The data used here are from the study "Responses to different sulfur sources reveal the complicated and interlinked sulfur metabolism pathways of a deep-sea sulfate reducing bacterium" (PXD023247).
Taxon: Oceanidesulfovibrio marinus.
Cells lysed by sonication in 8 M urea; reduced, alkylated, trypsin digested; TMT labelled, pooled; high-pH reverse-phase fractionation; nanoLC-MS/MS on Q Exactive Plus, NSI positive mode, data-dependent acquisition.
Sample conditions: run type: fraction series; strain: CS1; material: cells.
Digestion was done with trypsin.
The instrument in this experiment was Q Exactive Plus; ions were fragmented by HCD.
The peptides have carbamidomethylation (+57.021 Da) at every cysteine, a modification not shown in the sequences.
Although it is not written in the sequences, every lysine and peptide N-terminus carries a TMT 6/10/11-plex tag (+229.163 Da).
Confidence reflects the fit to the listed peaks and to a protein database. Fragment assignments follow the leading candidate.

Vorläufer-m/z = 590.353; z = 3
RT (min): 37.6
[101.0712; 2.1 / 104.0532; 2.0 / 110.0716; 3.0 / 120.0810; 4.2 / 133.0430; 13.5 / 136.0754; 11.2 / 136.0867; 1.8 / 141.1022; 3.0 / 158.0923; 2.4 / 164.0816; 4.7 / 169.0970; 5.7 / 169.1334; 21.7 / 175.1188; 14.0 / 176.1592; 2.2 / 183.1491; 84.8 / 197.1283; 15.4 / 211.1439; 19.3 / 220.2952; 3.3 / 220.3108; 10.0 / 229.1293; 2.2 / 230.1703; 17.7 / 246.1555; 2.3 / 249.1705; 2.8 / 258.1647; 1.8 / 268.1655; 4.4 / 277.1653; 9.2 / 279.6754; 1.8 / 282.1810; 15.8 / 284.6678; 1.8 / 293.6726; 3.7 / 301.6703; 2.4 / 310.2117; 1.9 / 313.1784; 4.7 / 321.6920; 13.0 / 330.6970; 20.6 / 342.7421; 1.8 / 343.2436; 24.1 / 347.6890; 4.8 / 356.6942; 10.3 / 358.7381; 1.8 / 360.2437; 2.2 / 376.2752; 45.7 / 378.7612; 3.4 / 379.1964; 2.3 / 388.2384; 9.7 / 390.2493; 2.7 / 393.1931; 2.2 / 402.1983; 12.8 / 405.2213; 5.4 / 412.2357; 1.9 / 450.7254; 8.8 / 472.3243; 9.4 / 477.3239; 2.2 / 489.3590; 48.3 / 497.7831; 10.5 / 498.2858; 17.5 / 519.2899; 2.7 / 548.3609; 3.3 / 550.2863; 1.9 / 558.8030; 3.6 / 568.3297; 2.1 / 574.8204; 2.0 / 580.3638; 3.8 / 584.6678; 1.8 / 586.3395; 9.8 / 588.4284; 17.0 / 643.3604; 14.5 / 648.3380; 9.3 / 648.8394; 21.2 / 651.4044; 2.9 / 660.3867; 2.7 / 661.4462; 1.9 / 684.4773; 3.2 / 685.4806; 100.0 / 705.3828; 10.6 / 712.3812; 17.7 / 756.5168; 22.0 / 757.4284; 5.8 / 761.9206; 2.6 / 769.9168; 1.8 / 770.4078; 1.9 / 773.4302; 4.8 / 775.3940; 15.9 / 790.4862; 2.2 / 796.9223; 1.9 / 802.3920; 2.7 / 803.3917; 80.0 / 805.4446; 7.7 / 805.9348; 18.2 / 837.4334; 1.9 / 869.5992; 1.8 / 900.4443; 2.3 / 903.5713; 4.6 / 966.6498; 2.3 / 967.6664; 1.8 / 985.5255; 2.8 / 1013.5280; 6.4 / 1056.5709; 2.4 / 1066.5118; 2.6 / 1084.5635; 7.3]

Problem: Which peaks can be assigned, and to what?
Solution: y1 +K 376.2752 | y2 +I 489.3590 | y3 +V 588.4284 | y4 +P 685.4806 | y4^2 343.2436 | y5 +A 756.5168 | y5^2 378.7612 | y6 +I 869.5992 | y7 +P 966.6498 | b2 +GT 388.2384 | b4 +PT 586.3395 | b5 +G 643.3604 | b6 +C 803.3917 | b7 +P 900.4443 | b8 +I 1013.5280 | b9 +A 1084.5635 | b4-H2O 568.3297 | a2 360.2437 | a6 775.3940 | a9 1056.5709 | internal AP-CO 141.1022 | internal AP 169.0970 | internal PV-CO 169.1334 | internal PI-CO 183.1491 | internal PV 197.1283 | internal PI 211.1439 | internal APV 268.1655 | internal PIA 282.1810 | internal PVI 310.2117 | imm C(cam) 133.0430 | tag ion 230.1703

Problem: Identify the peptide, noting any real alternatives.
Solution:
  GTPTGCPIAPVIK (high, 99%)

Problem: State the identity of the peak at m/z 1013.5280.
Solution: Ion b8 is the peak at m/z 1013.5280: the first 8 residues (GTPTGCPI), charge 1+.

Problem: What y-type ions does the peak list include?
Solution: y1, y2, y3, y4, y5, y6 and y7.